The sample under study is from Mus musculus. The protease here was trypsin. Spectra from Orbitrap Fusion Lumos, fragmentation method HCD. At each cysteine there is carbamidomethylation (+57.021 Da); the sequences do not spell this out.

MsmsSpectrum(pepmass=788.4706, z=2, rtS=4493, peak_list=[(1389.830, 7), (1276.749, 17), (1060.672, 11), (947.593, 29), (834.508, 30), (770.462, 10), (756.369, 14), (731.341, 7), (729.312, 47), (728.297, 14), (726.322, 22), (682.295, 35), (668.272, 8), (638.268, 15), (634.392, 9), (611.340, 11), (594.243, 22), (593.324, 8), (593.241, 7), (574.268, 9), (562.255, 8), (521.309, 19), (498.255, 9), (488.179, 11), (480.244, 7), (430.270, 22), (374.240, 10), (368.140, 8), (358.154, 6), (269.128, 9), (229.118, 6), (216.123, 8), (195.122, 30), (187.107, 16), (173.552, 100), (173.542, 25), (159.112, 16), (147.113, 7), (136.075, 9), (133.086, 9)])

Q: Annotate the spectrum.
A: y1 (147.113); y3 (374.240); y4 (521.309); y5 (634.392); y7 (834.508); y8 (947.593); y9 (1060.672); y11 (1276.749); y12 (1389.830); b2 (187.107); b5-H2O (498.255); b6-H2O (611.340); a2 (159.112)

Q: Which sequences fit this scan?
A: SVIDTLLSLLFVQK
Probability correct: 0.99

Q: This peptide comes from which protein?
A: E3 ubiquitin-protein ligase RNF213 (Rnf213, E9Q555), residues 4037 to 4050.